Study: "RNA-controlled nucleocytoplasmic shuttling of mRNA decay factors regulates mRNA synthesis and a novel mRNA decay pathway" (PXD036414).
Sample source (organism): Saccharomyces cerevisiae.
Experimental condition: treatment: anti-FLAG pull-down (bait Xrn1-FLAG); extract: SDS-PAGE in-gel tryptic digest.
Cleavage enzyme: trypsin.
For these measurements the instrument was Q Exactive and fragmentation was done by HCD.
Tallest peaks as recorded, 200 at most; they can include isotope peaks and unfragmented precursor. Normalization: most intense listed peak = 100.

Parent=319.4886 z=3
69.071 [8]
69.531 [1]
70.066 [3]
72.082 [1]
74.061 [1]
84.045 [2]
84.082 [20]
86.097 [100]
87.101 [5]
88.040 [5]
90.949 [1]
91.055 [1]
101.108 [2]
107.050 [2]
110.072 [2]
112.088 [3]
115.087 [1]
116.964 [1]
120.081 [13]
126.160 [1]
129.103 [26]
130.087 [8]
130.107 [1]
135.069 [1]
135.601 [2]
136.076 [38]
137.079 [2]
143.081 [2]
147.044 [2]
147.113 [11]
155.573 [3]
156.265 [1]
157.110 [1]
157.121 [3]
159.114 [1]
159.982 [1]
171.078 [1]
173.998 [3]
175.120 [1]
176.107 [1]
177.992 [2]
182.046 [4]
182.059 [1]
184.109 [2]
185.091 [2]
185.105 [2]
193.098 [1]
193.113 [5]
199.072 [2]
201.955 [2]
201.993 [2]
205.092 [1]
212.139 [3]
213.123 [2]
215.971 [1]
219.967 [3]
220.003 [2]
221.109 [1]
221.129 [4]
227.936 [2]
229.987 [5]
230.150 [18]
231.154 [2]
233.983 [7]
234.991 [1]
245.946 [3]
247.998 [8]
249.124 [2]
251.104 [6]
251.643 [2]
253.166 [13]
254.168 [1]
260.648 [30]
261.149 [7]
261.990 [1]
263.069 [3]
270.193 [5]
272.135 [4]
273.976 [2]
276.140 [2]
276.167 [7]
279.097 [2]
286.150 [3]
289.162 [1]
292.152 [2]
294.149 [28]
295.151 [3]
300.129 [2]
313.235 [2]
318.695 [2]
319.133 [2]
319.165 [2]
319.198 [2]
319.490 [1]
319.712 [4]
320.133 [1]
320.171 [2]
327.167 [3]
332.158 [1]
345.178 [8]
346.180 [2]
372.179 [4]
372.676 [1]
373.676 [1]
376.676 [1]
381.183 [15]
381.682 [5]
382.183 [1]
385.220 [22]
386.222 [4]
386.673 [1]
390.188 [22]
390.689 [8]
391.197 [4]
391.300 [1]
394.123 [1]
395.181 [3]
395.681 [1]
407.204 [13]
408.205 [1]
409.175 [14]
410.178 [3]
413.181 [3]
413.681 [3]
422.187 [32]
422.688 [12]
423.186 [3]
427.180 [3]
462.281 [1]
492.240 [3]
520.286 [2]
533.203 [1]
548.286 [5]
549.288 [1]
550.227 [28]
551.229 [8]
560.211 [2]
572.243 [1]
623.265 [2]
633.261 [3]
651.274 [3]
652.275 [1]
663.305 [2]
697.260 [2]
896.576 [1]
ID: IRDYDM[+15.9949]K (99%)
Modifications: oxidation on M6
Formula: C40H65N11O14S
Calculated monoisotopic mass: 955.4433 Da
Precursor error: +0.7 ppm
Explained intensity: 65%
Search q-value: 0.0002
From protein: RNA polymerase II-associated protein 1 (PAF1, P38351)
Position in protein: 272-278
Protein's organism: Saccharomyces cerevisiae
Neutral mass: 955.444 Da
Order not fixed by the main ion series: none
Annotated peaks:
ion	m/z
Imm-L/I	86.097
Imm-Y	136.076
y_6^2	422.187
int. RDYD	550.227
y_2	294.149
y_1-H2O	129.103
y_6-CH4SO^2	390.188
b_3	385.220
Imm-K-NH3	84.082
y_2-CH4SO	230.150
y_3	409.175
b_2-NH3	253.166
y_6^2+i	422.688
y_1	147.113
y_1-NH3	130.087
y_6-CH4SO^2+i	390.689
int. RDYD+i	551.229
y_3-CH4SO	345.178
int. DY-CO	251.104
Imm-D	88.040
b_4	548.286
b_2	270.193
Imm-L/I+i	87.101
b_3^2	193.113
b_3+i	386.222
int. RD	272.135
y_6-H2O^2	413.181
y_2+i	295.151
y_6-H2O^2+i	413.681
Imm-R-NH3	112.088
y_6^2+2i	423.186
y_3+i	410.178
int. DM[+15.9949]	263.069
Imm-Y+i	137.079
a_4	520.286
b_2^2	135.601
b_3-H2O^2	184.109
y_3-CH4SO+i	346.180
y_5-CH4SO	623.265
Imm-K	101.108
int. DY	279.097
y_2-H2O	276.140
y_2-CH4SO+i	231.154
b_5	663.305
precursor^3	319.490
b_5^2	332.158
b_2-NH3+i	254.168
b_4+i	549.288
y_3^2	205.092
y_1-H2O+i	130.107
int. DYD	394.123
y_4	572.243
y_1^2	74.061